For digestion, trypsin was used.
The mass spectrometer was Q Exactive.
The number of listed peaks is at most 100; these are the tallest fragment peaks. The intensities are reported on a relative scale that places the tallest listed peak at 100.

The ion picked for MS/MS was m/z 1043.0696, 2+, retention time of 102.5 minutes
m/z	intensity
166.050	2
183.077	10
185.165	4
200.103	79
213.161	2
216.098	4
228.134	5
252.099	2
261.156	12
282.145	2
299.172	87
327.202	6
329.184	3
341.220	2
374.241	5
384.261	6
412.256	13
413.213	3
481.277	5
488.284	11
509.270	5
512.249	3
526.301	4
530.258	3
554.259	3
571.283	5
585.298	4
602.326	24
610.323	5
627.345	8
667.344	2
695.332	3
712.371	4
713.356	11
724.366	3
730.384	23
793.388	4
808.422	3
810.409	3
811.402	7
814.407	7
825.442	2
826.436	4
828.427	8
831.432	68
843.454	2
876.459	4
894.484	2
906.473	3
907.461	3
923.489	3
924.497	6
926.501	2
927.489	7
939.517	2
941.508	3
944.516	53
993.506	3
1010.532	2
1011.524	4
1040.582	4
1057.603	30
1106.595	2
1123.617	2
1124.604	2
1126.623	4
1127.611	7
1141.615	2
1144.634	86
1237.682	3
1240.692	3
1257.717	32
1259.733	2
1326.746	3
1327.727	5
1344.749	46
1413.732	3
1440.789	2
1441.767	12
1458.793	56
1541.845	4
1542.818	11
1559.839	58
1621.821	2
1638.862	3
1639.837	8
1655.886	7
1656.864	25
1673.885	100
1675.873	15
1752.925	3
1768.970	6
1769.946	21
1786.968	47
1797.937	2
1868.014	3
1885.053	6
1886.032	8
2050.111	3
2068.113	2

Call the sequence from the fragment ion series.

A precursor at m/z 1043.0696 with charge 2+ means a neutral mass of 2084.125 Da.

Reading the y ions from the C-terminus, with water plus a proton (19.018) as the start:
y2 261.156: +242.138 = possibly E + L/I, or K + N (order not shown)
y3 374.241: +113.085 = L/I
y4 488.284: +114.043 = N
y5 602.326: +114.042 = N
y6 730.384: +128.058 = Q
y7 831.432: +101.048 = T
y8 944.516: +113.084 = L/I
y9 1057.603: +113.087 = L/I
y10 1144.634: +87.031 = S
y11 1257.717: +113.083 = L/I
y12 1344.749: +87.032 = S
y13 1458.793: +114.044 = N
y14 1559.839: +101.046 = T
y15 1673.885: +114.046 = N
y16 1786.968: +113.083 = L/I
y17 1886.032: +99.064 = V
From the last y ion to the whole peptide (MH+): 199.10 = possibly A + Q (order not shown)

b-ion ladder, read starting at the N-terminus, from a single proton (1.007):
b2 200.103: +199.096 = possibly A + Q (order not shown)
b3 299.172: +99.069 = V
b4 412.256: +113.084 = L/I
b5 526.301: +114.045 = N
b6 627.345: +101.044 = T
b8 828.427: +201.082 = possibly N + S (order not shown)
b9 941.508: +113.081 = L/I
b11 1141.615: +200.107 = possibly L/I + S, or T + V (order not shown)

So far the sequence reads (199.096 Da)VLNTNSLSLLTQNNL(242.138 Da), with masses in place of the unread parts. L stands for leucine or isoleucine, which have the same mass.

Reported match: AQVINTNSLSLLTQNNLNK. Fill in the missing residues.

Gap 199.096 -> AQ (199.096)
Gap 242.138 -> NK (242.138)
The peptide's calculated mass is 2084.123 Da.

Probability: 99%
Annotated peaks:
261.156,y2
374.241,y3
488.284,y4
602.326,y5
730.384,y6
831.432,y7
944.516,y8
1057.603,y9
1144.634,y10
1257.717,y11
1344.749,y12
1458.793,y13
1559.839,y14
1673.885,y15
1786.968,y16
1886.032,y17
200.103,b2
299.172,b3
412.256,b4
526.301,b5
627.345,b6
828.427,b8
941.508,b9
1141.615,b11
585.298,y5-NH3
713.356,y6-NH3
814.407,y7-NH3
926.501,y8-H2O
927.489,y8-NH3
1040.582,y9-NH3
1126.623,y10-H2O
1127.611,y10-NH3
1240.692,y11-NH3
1326.746,y12-H2O
1327.727,y12-NH3
1440.789,y13-H2O
1441.767,y13-NH3
1542.818,y14-NH3
1655.886,y15-H2O
1656.864,y15-NH3
1768.970,y16-H2O
1769.946,y16-NH3
1868.014,y17-H2O
183.077,b2-NH3
282.145,b3-NH3
509.270,b5-NH3
610.323,b6-NH3
724.366,b7-NH3
810.409,b8-H2O
811.402,b8-NH3
923.489,b9-H2O
1010.532,b10-H2O
1123.617,b11-H2O
1124.604,b11-NH3
1237.682,b12-NH3
384.261,a4
185.165,int(VI-CO)
213.161,int(VI)
216.098,int(NT)
228.134,int(QV)
327.202,int(VIN)
329.184,int(INT)
341.220,int(QVI)